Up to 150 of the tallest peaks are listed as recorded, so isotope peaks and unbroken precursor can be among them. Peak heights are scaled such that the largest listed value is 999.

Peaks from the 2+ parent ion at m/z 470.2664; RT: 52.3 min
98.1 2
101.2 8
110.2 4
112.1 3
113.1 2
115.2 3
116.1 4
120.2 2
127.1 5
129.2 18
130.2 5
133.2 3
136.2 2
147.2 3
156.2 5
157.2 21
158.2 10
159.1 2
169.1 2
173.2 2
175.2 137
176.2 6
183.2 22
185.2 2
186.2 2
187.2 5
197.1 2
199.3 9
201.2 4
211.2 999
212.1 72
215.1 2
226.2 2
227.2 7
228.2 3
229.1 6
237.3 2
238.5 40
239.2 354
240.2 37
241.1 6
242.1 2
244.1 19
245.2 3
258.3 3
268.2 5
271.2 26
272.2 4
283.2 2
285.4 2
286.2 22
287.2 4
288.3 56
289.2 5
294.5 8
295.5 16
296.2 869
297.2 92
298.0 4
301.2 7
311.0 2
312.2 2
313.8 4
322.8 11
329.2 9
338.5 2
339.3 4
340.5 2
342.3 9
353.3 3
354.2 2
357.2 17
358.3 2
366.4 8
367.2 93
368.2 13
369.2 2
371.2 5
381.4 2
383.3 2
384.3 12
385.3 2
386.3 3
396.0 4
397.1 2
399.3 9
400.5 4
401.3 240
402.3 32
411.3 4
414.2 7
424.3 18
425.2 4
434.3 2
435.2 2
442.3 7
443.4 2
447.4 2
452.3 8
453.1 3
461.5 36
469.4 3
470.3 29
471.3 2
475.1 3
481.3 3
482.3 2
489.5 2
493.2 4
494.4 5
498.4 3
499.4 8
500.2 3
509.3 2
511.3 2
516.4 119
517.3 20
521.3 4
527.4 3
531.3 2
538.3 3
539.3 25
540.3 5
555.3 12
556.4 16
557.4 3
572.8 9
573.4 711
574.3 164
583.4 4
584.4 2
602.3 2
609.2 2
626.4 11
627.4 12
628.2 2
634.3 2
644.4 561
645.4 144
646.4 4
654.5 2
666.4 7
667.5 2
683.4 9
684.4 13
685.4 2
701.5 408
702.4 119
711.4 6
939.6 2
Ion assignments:
y1+: 175.2
y2+: 288.3
y3+: 401.3
y5+: 644.4
b3+: 296.2
b5+: 539.3
y1-H2O+: 157.2
y2-NH3+: 271.2
precursor-H2O++: 461.5
y3+ iso1: 402.3
b5+ iso1: 540.3
y5+ iso1: 645.4
Assignment: PTPNEIIR
P(correct): 0.90
Modified residues: none
Elemental formula: C41H70N12O13
Explained intensity: 36%
Precursor neutral mass: 938.518 Da
Termini: one end was not made by the enzyme
Order taken from the database: P1-P3, N4-E5

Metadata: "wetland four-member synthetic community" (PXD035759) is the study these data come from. The sample: organism: Ruminiclostridium cellulolyticum + Desulfovibrio vulgaris + Methanospirillum hungatei + Methanosaeta concilii; strain: H10 + Hildenborough + JF-1 + GP6; material: cells (quad-culture cell pellet); medium: modified VM medium with 10 g/L cellulose. Digestion of the proteins employed trypsin. Instrument = LTQ Orbitrap Elite; fragmentation = HCD. Fragments were measured at unit resolution, so match them within 0.5 m/z.